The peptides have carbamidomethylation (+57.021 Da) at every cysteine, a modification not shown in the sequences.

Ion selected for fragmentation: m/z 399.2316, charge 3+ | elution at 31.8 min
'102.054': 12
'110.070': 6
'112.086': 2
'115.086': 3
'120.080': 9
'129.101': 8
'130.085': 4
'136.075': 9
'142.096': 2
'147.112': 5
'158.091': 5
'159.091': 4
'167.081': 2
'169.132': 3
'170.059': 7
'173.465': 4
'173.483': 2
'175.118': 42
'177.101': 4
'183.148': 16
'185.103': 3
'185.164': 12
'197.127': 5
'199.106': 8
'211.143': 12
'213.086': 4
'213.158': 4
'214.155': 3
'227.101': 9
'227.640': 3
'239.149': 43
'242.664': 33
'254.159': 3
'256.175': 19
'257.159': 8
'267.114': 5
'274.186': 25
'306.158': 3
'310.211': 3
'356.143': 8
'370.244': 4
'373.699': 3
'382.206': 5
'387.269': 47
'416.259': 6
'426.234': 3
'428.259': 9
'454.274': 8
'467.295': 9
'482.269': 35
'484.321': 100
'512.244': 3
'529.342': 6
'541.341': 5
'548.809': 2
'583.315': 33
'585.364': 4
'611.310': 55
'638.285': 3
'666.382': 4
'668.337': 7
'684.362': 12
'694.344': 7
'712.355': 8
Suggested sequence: VRPEETPLVR [secure]
PTMs: none
Theoretical neutral mass: 1194.6721 Da
Matched intensity: 82%
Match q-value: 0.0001
Observed mass: 1194.673 Da
Residues the ladder does not order: P3-E4
Interpreted peaks: 484.321 -> y4+ | 611.310 -> b5+ | 387.269 -> y3+ | 239.149 -> b2-NH3+ | 175.118 -> y1+ | 482.269 -> b4+ | 242.664 -> y4++ | 583.315 -> a5+ | 274.186 -> y2+ | 256.175 -> b2+ | 183.148 -> internal PL-CO | 102.054 -> immonium E | 211.143 -> internal PL | 684.362 -> a6+ | 185.164 -> internal LV-CO | 467.295 -> y4-NH3+ | 120.080 -> b2-NH3++ | 227.101 -> internal PE | 257.159 -> y2-NH3+ | 454.274 -> a4+ | 712.355 -> b6+ | 356.143 -> internal PEE | 199.106 -> internal TP | 694.344 -> b6-H2O+ | 158.091 -> y1-NH3+ | 585.364 -> y5+ | 370.244 -> y3-NH3+ | 213.158 -> internal LV | 254.159 -> internal RP | 306.158 -> b5++ | 310.211 -> internal PLV | 512.244 -> internal RPEE | 548.809 -> y9++ | 112.086 -> immonium R-NH3

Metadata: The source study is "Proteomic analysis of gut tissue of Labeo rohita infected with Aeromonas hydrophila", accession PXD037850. The material is from Labeo rohita. Experimental condition: material: intestine tissue; treatment: vehicle (PBS injection); time: 48 hours post infection. Proteolytic enzyme: trypsin. Spectra were acquired by HCD fragmentation; the instrument was Orbitrap Fusion.